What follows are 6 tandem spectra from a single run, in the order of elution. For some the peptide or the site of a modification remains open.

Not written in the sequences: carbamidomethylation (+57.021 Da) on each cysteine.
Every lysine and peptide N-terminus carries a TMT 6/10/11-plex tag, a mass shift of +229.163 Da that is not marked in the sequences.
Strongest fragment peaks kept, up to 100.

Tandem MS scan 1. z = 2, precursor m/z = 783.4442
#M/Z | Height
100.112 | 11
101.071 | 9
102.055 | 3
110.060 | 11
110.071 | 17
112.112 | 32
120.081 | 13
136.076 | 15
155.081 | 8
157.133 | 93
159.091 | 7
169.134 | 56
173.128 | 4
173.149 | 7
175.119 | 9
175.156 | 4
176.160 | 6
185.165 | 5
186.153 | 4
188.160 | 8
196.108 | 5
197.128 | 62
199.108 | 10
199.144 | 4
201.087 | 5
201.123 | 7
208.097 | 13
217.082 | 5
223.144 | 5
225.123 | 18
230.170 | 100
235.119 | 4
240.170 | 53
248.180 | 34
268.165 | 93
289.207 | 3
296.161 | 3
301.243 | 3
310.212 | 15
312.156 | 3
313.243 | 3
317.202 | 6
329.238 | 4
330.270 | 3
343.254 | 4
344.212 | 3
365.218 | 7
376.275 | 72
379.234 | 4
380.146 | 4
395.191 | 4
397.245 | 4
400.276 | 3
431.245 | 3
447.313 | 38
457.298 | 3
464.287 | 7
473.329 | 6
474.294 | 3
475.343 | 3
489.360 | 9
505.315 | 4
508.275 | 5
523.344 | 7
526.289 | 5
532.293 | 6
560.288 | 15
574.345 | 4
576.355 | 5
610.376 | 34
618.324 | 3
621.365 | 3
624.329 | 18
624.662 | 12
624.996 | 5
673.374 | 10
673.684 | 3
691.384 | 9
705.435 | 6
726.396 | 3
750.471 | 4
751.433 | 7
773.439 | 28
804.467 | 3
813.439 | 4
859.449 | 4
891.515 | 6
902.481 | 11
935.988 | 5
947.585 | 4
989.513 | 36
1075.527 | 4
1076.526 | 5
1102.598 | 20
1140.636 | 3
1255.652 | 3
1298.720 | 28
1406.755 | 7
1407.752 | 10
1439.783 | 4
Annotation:
376.275 → y1 +K
489.360 → y2 +I
705.435 → y4 +SE
891.515 → y5 +W
317.202 → b1 +S
431.245 → b2 +N
560.288 → b3 +E
673.374 → b4 +L
859.449 → b5 +W
1075.527 → b7 +SE
344.212 → y4-H2O++
289.207 → a1
532.293 → a3
773.439 → p-H2O++
102.055 → Imm-E
159.091 → Imm-W
230.170 → whole tag
1076.526 → b7 isotope
Candidate peptides:
1. SNELWSEIK isolated at M+2 (prob. 75%)

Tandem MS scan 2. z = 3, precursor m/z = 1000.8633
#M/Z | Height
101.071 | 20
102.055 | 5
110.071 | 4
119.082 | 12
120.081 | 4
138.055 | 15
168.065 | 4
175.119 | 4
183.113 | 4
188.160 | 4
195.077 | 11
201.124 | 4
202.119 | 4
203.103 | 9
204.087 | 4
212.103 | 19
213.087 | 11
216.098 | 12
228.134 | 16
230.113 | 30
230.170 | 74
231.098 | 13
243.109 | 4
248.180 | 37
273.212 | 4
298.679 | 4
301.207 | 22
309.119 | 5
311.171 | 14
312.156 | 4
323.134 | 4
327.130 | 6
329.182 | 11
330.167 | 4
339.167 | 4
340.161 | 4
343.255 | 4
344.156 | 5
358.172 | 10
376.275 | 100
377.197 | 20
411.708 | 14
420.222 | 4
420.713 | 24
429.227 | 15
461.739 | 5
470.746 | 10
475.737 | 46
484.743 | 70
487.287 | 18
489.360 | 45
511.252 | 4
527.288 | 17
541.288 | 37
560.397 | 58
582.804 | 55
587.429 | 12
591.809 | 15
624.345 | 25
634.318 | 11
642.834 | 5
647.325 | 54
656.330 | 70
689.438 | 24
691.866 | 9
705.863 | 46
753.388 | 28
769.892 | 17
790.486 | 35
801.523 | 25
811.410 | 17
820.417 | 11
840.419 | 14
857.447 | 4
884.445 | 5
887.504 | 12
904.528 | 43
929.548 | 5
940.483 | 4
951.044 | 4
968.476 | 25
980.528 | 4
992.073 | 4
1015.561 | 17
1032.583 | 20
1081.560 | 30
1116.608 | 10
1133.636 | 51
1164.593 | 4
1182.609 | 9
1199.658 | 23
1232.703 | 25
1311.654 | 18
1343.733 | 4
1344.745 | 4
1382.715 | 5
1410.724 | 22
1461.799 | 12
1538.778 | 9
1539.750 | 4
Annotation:
376.275 → y1 +K
489.360 → y2 +L
560.397 → y3 +A
689.438 → y4 +E
790.486 → y5 +T
904.528 → y6 +N
1032.583 → y7 +Q
1133.636 → y8 +T
1232.703 → y9 +V
1461.799 → y11 +TQ
301.207 → b1 +A
487.287 → b2 +W
624.345 → b3 +H
753.388 → b4 +E
377.197 → b4++
840.419 → b5 +S
420.713 → b5++
968.476 → b6 +Q
484.743 → b6++
1081.560 → b7 +I
541.288 → b7++
1182.609 → b8 +T
591.809 → b8++
1311.654 → b9 +E
656.330 → b9++
1410.724 → b10 +V
705.863 → b10++
1538.778 → b11 +Q
769.892 → b11++
820.417 → b12++ +T
884.445 → b13++ +Q
887.504 → y6-NH3
1015.561 → y7-NH3
1116.608 → y8-NH3
1343.733 → y10-NH3
411.708 → b5-H2O++
475.737 → b6-H2O++
1164.593 → b8-H2O
582.804 → b8-H2O++
647.325 → b9-H2O++
811.410 → b12-H2O++
273.212 → a1
940.483 → a6
183.113 → VT-H2O internal
201.124 → VT internal
202.119 → QT-CO internal
203.103 → TE-CO internal
212.103 → QT-H2O internal
213.087 → TE-H2O internal
216.098 → SQ internal
228.134 → VQ internal
230.113 → QT internal
231.098 → TE internal
243.109 → QN internal
311.171 → SQI-H2O internal
312.156 → TEV-H2O internal
329.182 → SQI internal
330.167 → TEV internal
340.161 → QTQ-H2O internal
344.156 → TQN internal
358.172 → QTQ internal
101.071 → Imm-Q
102.055 → Imm-E
110.071 → Imm-H
230.170 → whole tag
1344.745 → y10-NH3 isotope
Candidate peptides:
1. AWHESQITEVQTQVTQNTEALK isolated at M+1 (prob. 99%)
Modifications: only the fixed ones
Calculated mass: 2998.5766 Da
Matched intensity: 83%
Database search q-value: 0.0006
Protein match: Keratin 18a, tandem duplicate 1 (krt18a.1, I3JRH6)
Location: 290-311
Order taken from the database: none

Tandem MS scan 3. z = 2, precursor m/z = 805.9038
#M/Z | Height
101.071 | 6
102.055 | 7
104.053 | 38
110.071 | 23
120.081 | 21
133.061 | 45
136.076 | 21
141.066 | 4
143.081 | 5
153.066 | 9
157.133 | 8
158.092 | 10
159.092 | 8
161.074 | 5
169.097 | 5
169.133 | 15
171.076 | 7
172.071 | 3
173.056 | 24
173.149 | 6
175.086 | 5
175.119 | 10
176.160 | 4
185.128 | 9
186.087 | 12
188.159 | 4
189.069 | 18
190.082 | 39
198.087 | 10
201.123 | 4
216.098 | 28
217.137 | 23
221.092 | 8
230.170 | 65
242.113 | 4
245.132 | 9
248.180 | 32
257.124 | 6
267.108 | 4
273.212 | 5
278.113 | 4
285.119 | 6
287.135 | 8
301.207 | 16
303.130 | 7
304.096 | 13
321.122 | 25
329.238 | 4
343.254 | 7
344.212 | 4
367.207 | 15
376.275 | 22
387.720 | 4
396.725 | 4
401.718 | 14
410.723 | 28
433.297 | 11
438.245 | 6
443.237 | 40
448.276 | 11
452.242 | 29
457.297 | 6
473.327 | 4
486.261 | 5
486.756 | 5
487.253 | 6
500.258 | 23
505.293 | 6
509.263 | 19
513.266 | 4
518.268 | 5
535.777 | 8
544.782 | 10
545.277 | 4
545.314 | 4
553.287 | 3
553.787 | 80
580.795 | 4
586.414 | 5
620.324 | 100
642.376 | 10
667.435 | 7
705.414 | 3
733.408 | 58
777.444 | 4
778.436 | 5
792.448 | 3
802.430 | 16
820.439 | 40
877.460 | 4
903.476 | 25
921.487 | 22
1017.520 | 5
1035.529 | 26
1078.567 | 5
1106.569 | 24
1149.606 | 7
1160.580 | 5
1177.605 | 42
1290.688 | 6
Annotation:
133.061 → y1 +N
190.082 → y2 +G
321.122 → y3 +M
301.207 → b1 +A
448.276 → b2 +F
505.293 → b3 +G
620.324 → b4 +D
733.408 → b5 +L
820.439 → b6 +S
921.487 → b7 +T
1035.529 → b8 +N
1106.569 → b9 +A
1177.605 → b10 +A
1290.688 → b11 +I
172.071 → y2-H2O
173.056 → y2-NH3
304.096 → y3-NH3
802.430 → b6-H2O
903.476 → b7-H2O
1017.520 → b8-H2O
1160.580 → b10-NH3
273.212 → a1
705.414 → a5
792.448 → a6
1078.567 → a9
1149.606 → a10
143.081 → AA internal
157.133 → AI-CO internal
158.092 → NA-CO internal
161.074 → MG-CO internal
185.128 → AI internal
186.087 → NA internal
189.069 → MG internal
198.087 → TN-H2O internal
201.123 → LS internal
216.098 → TN internal
217.137 → IM-CO internal
245.132 → IM internal
257.124 → NAA internal
285.119 → STN-H2O internal
287.135 → TNA internal
303.130 → STN internal
104.053 → Imm-M
120.081 → Imm-F
230.170 → whole tag
Candidate peptides:
1. AFGDLSTNAAIMGN (prob. 99%)
Modifications: only the fixed ones
Calculated mass: 1609.7973 Da
Precursor error: -2.6 ppm
Matched intensity: 59%
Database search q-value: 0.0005
Protein match: Hemoglobin subunit epsilon 1 (HBE1, A0A669B8U4)
Location: 105-118
Order taken from the database: none

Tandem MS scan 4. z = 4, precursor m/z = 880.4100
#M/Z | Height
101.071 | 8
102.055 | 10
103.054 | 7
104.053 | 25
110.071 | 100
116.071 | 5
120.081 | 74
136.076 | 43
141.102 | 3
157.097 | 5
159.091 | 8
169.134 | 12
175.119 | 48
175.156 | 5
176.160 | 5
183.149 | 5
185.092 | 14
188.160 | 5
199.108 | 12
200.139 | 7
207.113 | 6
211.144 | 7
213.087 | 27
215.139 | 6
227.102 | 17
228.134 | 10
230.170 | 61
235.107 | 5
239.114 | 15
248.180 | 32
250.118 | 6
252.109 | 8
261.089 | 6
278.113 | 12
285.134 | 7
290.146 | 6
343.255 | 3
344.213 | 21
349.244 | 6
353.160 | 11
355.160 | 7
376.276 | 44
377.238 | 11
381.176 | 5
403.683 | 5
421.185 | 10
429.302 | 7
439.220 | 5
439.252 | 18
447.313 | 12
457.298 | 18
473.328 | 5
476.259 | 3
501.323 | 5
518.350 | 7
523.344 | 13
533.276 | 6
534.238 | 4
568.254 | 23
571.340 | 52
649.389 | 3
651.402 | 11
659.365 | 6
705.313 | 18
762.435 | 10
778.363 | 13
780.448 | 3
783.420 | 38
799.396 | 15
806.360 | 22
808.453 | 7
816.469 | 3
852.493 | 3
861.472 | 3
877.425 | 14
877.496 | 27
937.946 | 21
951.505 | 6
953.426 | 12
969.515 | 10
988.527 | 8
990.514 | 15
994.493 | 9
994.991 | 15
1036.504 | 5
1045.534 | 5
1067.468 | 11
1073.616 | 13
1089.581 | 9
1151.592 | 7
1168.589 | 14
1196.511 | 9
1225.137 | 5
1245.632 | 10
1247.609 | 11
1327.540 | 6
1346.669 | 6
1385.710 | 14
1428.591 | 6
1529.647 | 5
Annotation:
175.119 → y1 +R
290.146 → y2 +D
421.185 → y3 +M
568.254 → y4 +F
705.313 → y5 +H
353.160 → y5++
806.360 → y6 +T
403.683 → y6++
953.426 → y7 +F
1067.468 → y8 +N
534.238 → y8++
1196.511 → y9 +E
1327.540 → y10 +M
1428.591 → y11 +T
1529.647 → y12 +T
344.213 → b1 +N
457.298 → b2 +I
571.340 → b3 +N
783.420 → b5 +PD
969.515 → b7 +VS
1245.632 → b9 +FE
1346.669 → b10 +T
799.396 → b12++ +HN
937.946 → b14++ +YN
994.493 → b15++ +I
951.505 → b7-H2O
1036.504 → b16-NH3++
429.302 → a2
185.092 → PD-CO internal
200.139 → IN-CO internal
207.113 → SF-CO internal
213.087 → PD internal
215.139 → IT internal
228.134 → IN internal
235.107 → SF internal
239.114 → TH internal
250.118 → NY-CO internal
252.109 → HN internal
261.089 → ME internal
278.113 → NY internal
285.134 → HF internal
102.055 → Imm-E
104.053 → Imm-M
110.071 → Imm-H
120.081 → Imm-F
136.076 → Imm-Y
230.170 → whole tag
994.991 → b15++ isotope
Candidate peptides:
1. NINPDVSFETHNYNITTMENFTHFMDR isolated at M+2 (prob. 99%)
Modifications: only the fixed ones
Calculated mass: 3515.6077 Da
Matched intensity: 64%
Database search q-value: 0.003
Protein match: Ubiquitin-like modifier-activating enzyme 5 (UBA5, A0A669CLC8)
Location: 138-164
Order taken from the database: P4-D5, V6-S7, F8-E9, H11-N12, Y13-N14

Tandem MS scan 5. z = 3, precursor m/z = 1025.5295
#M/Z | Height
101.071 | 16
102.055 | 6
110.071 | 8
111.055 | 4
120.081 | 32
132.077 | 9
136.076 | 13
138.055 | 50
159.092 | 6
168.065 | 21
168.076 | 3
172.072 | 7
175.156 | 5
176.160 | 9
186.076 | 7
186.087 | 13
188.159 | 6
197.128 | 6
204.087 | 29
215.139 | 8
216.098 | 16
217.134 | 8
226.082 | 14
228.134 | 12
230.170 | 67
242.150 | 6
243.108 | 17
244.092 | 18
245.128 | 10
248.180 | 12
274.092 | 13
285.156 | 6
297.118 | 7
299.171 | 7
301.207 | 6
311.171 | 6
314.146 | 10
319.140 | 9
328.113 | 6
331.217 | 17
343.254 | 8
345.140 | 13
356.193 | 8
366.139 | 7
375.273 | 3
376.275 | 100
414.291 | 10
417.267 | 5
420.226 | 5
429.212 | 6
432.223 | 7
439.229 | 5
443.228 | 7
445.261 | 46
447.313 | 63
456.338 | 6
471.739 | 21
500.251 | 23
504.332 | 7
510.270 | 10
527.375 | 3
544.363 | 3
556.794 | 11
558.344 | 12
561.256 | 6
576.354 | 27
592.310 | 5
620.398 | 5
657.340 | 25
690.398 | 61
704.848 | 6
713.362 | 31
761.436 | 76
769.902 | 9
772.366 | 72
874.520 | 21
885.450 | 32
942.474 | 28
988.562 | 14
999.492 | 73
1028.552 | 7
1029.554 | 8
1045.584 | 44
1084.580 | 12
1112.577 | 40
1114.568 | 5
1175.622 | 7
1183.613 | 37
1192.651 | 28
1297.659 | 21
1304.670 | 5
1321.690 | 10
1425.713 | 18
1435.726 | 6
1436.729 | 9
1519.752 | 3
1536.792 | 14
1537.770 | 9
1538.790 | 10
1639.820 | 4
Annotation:
376.275 → y1 +K
447.313 → y2 +A
576.354 → y3 +E
690.398 → y4 +N
761.436 → y5 +A
874.520 → y6 +L
988.562 → y7 +N
1045.584 → y8 +G
1192.651 → y9 +F
1321.690 → y10 +E
1435.726 → y11 +N
1536.792 → y12 +T
331.217 → b1 +T
445.261 → b2 +N
657.340 → b4 +PD
772.366 → b5 +D
885.450 → b6 +L
942.474 → b7 +G
999.492 → b8 +G
1112.577 → b9 +L
1183.613 → b10 +A
1297.659 → b11 +N
1425.713 → b12 +Q
1538.790 → b13 +L
558.344 → y3-H2O
1028.552 → y8-NH3
1175.622 → y9-NH3
1304.670 → y10-NH3
1519.752 → y12-NH3
417.267 → a2
1084.580 → a9
172.072 → GN internal
186.087 → AN internal
197.128 → LT-H2O internal
215.139 → LT internal
216.098 → TN internal
226.082 → NE-H2O internal
228.134 → NL internal
242.150 → QL internal
243.108 → NQ internal
244.092 → NE internal
285.156 → GNL internal
299.171 → LAN internal
314.146 → ANQ internal
319.140 → FGN internal
328.113 → PDD internal
345.140 → TNE internal
356.193 → NQL internal
432.223 → FGNL internal
101.071 → Imm-Q
102.055 → Imm-E
120.081 → Imm-F
230.170 → whole tag
1029.554 → y8-NH3 isotope
1436.729 → y11 isotope
Candidate peptides:
1. TNPDDLGGLANQLTNEFGNLANEAK (prob. 99%)
Modifications: only the fixed ones
Calculated mass: 3073.5722 Da
Precursor error: -1.8 ppm
Matched intensity: 74%
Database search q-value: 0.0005
Protein match: Talin 1 (TLN1, I3K0F0)
Location: 1884-1908
Order taken from the database: P3-D4

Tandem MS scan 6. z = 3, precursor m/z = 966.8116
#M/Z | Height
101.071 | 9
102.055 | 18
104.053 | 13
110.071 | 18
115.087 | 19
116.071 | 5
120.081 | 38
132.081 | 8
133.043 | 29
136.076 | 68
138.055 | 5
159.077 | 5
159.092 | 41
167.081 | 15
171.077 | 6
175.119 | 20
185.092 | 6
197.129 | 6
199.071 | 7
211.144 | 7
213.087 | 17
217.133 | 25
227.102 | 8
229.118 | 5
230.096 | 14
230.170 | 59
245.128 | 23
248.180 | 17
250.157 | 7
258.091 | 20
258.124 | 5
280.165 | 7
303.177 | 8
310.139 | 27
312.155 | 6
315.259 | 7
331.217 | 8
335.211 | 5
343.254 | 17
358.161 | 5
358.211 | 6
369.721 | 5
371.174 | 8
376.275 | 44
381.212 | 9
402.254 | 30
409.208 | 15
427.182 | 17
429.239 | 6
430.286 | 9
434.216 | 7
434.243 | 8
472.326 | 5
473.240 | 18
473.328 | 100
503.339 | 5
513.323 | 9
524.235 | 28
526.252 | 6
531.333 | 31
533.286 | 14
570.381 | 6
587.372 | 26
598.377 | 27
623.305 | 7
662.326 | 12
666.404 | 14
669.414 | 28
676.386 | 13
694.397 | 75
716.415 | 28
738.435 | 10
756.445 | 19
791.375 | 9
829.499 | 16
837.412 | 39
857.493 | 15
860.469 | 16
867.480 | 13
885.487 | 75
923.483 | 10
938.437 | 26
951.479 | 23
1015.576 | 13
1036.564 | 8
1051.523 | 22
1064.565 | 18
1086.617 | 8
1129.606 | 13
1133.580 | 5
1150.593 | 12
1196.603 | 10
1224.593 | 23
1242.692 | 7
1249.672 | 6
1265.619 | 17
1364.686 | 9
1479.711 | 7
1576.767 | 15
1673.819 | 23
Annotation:
175.119 → y1 +R
303.177 → y2 +Q
434.216 → y3 +M
533.286 → y4 +V
662.326 → y5 +E
791.375 → y6 +E
938.437 → y7 +F
1051.523 → y8 +L
1150.593 → y9 +V
1265.619 → y10 +D
1364.686 → y11 +V
1479.711 → y12 +D
1576.767 → y13 +P
1673.819 → y14 +P
837.412 → y14++
343.254 → b1 +I
430.286 → b2 +S
531.333 → b3 +T
694.397 → b4 +Y
951.479 → b6 +PC
1064.565 → b7 +L
1224.593 → b8 +C
513.323 → b3-H2O
676.386 → b4-H2O
315.259 → a1
503.339 → a3
666.404 → a4
923.483 → a6
1036.564 → a7
1196.603 → a8
310.139 → PPD internal
312.155 → PDV internal
358.161 → EEV internal
371.174 → PCL internal
409.208 → PPDV internal
427.182 → PDVD internal
524.235 → PPDVD internal
526.252 → PDVDV internal
623.305 → PPDVDV internal
101.071 → Imm-Q
102.055 → Imm-E
104.053 → Imm-M
120.081 → Imm-F
133.043 → Imm-C(cam)
136.076 → Imm-Y
230.170 → whole tag
Candidate peptides:
1. ISTYPCLCPPDVDVLFEEVMQR isolated at M+1 (prob. 99%)
Modifications: only the fixed ones
Calculated mass: 2896.4012 Da
Matched intensity: 50%
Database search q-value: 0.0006
Protein match: Peroxisomal bifunctional enzyme (EHHADH, A0A669C244)
Location: 197-218
Order taken from the database: P5-C6

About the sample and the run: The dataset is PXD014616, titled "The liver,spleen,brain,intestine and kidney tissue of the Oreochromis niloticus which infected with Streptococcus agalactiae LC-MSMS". Derived from Oreochromis niloticus niloticus. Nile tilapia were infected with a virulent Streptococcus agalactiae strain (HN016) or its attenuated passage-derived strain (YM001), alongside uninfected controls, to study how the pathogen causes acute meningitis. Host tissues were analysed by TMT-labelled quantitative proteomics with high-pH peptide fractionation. Sample conditions: fraction: 10. Proteins were digested with trypsin. The spectra come from Q Exactive, and fragmentation was by HCD.